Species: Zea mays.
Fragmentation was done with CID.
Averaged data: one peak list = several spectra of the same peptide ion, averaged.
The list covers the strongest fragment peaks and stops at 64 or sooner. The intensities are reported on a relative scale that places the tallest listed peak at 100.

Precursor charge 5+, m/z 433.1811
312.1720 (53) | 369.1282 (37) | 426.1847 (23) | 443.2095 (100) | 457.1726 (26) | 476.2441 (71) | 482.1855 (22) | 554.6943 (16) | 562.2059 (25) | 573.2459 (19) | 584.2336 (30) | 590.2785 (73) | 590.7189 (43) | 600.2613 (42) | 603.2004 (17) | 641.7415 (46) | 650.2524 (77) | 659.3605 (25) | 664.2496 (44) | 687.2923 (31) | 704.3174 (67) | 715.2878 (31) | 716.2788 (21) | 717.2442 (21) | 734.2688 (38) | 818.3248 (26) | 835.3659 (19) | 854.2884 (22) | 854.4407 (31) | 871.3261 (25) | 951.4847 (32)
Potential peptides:
1. C[+57.0215]AHHNNHHDGFMNFMHR - near certain
Modified residues: carbamidomethylation on C1
Monoisotopic mass: 2160.8690 Da
Bonds covered: 10 of 16
Protein match: Catalase isozyme 1 (CAT1, P18122)
Protein's organism: Zea mays
Residues whose order the peaks leave open: C1-H3, H4-N6, H8-D9, H16-R17
Fragment annotation:
- 312.17: y2
- 369.13: b3
- 426.18: y3-NH3
- 443.21: y3
- 457.17: HDGF internal
- 562.21: b9++
- 573.25: y4-NH3
- 590.28: y4
- 590.72: b10++
- 603.20: b5-NH3
- 664.25: b11++
- 687.29: y5-NH3
- 704.32: y5
- 717.24: b6-NH3
- 734.27: b6
- 818.32: y6-NH3
- 835.37: y6
- 854.29: b7-NH3
- 871.33: b7